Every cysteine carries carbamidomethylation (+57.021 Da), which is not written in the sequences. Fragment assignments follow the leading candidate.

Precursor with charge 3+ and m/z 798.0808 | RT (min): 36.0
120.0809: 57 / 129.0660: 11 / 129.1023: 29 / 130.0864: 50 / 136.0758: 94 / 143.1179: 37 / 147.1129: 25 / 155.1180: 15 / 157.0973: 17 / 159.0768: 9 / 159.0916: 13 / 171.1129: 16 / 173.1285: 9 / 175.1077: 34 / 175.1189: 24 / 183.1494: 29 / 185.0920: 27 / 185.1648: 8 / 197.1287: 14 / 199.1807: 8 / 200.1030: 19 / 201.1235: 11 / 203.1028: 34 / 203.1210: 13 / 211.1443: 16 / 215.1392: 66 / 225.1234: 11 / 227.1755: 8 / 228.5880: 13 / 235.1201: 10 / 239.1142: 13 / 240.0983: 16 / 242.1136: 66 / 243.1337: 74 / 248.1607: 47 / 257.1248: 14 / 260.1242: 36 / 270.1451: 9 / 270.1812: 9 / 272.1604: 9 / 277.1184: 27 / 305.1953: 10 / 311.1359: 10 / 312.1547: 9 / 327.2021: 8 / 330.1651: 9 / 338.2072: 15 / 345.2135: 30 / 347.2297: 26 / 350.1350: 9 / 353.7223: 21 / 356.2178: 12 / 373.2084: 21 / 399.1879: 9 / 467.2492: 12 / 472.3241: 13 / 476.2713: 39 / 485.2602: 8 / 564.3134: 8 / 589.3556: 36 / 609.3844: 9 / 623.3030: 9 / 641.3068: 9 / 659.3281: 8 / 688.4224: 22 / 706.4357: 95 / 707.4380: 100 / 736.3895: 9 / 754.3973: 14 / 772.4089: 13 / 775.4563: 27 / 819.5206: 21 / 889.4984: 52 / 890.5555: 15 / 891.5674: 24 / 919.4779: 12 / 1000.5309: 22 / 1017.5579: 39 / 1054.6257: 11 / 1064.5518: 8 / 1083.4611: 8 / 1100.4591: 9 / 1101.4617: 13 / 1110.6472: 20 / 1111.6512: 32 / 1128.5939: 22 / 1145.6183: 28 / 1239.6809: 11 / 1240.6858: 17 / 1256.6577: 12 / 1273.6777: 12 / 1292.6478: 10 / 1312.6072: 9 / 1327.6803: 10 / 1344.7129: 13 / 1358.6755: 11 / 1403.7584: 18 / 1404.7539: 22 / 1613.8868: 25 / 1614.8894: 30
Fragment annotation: F immonium 120.08; y1-H2O+ 129.10; y1-NH3+ 130.09; y1+ 147.11; a2+ 215.14; b2-H2O+ 225.12; b2+ 243.13; y2+ 248.16; LES-H2O internal 312.15; LES internal 330.17; b3-H2O+ 338.21; y3+ 347.23; b3+ 356.22; b4-H2O+ 467.25; y4+ 476.27; b4+ 485.26; y5+ 589.36; b6+ 659.33; y6+ 688.42; b7-H2O+ 754.40; b7+ 772.41; y7+ 775.46; y8+ 889.50; b8+ 919.48; y9-NH3+ 1000.53; y9+ 1017.56; y10-NH3+ 1128.59; y10+ 1145.62; y11-NH3+ 1256.66; y11+ 1273.68; y12-NH3+ 1327.68; y12+ 1344.71
Candidate: ELLESSLFEAQQQNSVIEVTK
Match confidence: almost certain, 99%
PTMs: none | Theoretical neutral mass: 2391.2169 Da | Explained intensity: 38% | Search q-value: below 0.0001 | Protein's organism: Homo sapiens | Residues the ladder does not order: E1-L2
Apparently also in the isolation window: TTGIVMDSGDGVTHTVPIYEGYALPHAILR, 4+, precursor 796.66. Ions: y1+ 175.12; b2+ 203.10; b3+ 260.12; b4+ 373.21; y4+ 472.32; y5+ 609.38; y6+ 706.44; y7+ 819.52; y8+ 890.56; y10+ 1110.65; y11+ 1239.68

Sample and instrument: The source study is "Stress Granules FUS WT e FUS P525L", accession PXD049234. The material is from Homo sapiens. Recorded for this sample: material: stress granule immunoprecipitate; genotype: FUS P525L; treatment: anti-GFP pull-down (GFP-G3BP1); stress: sodium arsenite 0.5 mM. The protein sample was treated with trypsin for digestion. Setup: Orbitrap Exploris 480, HCD.